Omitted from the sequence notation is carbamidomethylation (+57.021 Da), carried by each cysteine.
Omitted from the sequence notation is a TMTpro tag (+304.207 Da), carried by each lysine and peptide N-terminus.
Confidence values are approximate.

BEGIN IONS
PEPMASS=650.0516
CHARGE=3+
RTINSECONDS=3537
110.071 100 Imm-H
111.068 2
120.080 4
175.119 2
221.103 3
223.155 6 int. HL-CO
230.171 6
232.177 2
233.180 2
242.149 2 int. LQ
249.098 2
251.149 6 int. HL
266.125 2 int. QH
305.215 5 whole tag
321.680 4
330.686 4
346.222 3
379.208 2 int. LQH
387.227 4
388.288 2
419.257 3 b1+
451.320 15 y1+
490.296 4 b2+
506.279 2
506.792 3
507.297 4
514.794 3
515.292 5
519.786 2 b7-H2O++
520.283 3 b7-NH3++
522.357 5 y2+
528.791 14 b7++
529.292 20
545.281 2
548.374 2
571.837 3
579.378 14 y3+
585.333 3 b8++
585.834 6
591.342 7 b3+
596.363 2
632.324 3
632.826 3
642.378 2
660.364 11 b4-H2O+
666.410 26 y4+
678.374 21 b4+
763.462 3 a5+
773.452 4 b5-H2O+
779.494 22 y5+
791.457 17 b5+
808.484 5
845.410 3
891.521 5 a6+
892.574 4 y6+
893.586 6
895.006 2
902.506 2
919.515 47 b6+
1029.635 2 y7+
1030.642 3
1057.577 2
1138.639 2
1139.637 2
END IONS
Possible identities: {"NATSLQHLLSGAK": 0.99}
Modified residues: only the fixed ones
Error: -3.5 ppm
Explained intensity: 74%
Backbone bonds with an ion: 12 of 12
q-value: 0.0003
Organism: Homo sapiens
Neutral mass: 1947.133 Da

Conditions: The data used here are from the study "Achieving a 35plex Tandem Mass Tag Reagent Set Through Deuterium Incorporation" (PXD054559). Organism: Homo sapiens. Sample conditions: material: cells. Digest: trypsin. Fragmentation | HCD.